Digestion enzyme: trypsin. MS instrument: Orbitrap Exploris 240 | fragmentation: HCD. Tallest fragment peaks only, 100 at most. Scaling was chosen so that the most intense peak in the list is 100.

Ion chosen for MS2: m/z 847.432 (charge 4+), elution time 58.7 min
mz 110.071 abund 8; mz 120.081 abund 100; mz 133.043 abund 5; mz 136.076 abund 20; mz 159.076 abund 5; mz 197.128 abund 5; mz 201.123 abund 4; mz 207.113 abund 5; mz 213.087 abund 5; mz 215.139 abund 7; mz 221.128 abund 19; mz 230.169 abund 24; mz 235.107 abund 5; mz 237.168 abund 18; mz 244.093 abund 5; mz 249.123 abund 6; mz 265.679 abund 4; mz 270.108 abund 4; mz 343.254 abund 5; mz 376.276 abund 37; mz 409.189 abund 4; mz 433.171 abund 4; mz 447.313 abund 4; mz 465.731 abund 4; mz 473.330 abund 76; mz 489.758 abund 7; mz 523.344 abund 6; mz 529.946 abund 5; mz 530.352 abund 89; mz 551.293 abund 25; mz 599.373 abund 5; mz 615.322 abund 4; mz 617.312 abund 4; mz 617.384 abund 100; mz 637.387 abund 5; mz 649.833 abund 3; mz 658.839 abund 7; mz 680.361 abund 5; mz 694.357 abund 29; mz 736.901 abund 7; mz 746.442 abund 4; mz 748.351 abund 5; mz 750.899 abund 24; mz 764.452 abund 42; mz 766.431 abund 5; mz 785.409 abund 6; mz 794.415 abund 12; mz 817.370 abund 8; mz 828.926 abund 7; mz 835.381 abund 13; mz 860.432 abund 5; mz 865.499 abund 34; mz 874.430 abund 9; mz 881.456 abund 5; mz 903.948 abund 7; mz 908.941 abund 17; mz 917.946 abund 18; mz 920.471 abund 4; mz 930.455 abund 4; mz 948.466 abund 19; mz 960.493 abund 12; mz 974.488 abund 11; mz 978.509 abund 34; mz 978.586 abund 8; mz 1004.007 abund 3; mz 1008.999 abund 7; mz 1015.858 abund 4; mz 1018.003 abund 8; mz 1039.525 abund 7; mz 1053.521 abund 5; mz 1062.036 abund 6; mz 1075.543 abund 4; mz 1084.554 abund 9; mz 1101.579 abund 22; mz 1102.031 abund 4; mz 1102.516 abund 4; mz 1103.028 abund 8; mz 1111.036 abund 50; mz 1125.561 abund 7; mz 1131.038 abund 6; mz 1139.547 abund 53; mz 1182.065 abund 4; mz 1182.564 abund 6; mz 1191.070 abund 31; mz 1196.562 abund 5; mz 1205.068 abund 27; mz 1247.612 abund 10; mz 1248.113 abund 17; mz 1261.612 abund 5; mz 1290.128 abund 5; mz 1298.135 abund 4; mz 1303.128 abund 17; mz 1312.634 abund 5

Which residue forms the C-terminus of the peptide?
It is lysine (K).

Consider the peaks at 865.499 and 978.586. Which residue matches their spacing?
The observed gap, 113.087, agrees with the residue mass of leucine or isoleucine (L/I), 113.084.

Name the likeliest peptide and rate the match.
1) RYRLPSNVDQSALSC[Carbamidomethyl]SLSADGMLTFSGPK[TMT6plex] [very strong, 99%]

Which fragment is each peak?
imm F 120.081
imm C(cam) 133.043
imm Y 136.076
internal SA 159.076
internal LT-H2O 197.128
internal LS 201.123
internal FS-CO 207.113
internal LT 215.139
internal TF-CO 221.128
whole tag 230.169
internal FS 235.107
y2++ 237.168
internal DQ 244.093
internal TF 249.123
y3++ 265.679
y1 376.276
y2 473.330
b14+++ 529.946
y3 530.352
b9++ 551.293
y4-H2O 599.373
b10++ 615.322
y4 617.384
b11-H2O++ 649.833
b11++ 658.839
b12++ 694.357
y5-H2O 746.442
b13++ 750.899
y5 764.452
b14-H2O++ 785.409
b14++ 794.415
y6 865.499
b15++ 874.430
b16-H2O++ 908.941
b16++ 917.946
b17++ 974.488
y7 978.586
b18-H2O++ 1008.999
b18++ 1018.003
b19++ 1053.521
b9-NH3 1084.554
b9 1101.579
b20-H2O++ 1102.031
b20-NH3++ 1102.516
b20++ 1111.036
b21-NH3++ 1131.038
b21++ 1139.547
b22-NH3++ 1196.562
b22++ 1205.068
b23++ 1261.612
b24-H2O++ 1303.128

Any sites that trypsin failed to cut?
Missed cleavage count: 2; located after R1 and R3.

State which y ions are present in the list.
y1, y2, y3, y4, y5, y6 and y7.

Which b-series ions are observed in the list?
b9, b10, b11, b12, b13, b14, b15, b16, b17, b18, b19, b20, b21, b22 and b23.